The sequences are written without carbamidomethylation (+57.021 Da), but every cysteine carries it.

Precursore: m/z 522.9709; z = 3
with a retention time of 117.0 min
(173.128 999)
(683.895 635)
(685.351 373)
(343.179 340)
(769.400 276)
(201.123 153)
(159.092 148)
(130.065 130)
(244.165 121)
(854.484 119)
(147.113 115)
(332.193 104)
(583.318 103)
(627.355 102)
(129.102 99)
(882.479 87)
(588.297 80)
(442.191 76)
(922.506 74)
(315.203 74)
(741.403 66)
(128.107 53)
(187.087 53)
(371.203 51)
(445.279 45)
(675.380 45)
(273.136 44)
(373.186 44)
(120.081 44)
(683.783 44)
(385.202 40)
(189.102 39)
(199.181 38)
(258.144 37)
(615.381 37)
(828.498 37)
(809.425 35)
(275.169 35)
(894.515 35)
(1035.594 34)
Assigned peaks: 129.10 is y1-H2O, 147.11 is y1, 173.13 is a2, 201.12 is b2, 258.14 is y2-NH3, 275.17 is y2, 332.19 is y3, 445.28 is y4, 615.38 is y6, 627.36 is y13++, 675.38 is y14-NH3++, 683.90 is y14++, 828.50 is y9
Top candidate: SILGRPDGGVGLIGQK
Conf.: 0.99
Lower-ranked matches: none in contention
Mods: none; Elemental formula: C68H119N21O21; Mass error: +1.2 ppm; Bond coverage: 8 of 15; Neutral mass: 1565.891 Da; Order taken from the database: S1-I2, G4-D7, G8-V10, G11-L12
Probable second peptide in the scan: TDRPLWLPGSEAPK/3 at m/z 522.95, with 244.17 is y2, 315.20 is y3, 373.19 is b3, 583.32 is b5, 588.30 is y6, 685.35 is y7, 769.40 is b6, 882.48 is b7

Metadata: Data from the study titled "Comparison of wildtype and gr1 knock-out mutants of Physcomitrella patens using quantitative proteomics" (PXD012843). The analysed material came from Physcomitrium patens. Recorded for this sample: material: protonema; treatment: high light; time: 1 h; mixed genotypes: wild type background (plastid roGFP2 sensor line) and gr1 knockout. Protease used: trypsin. Mass spectrometer Q Exactive, fragmentation HCD.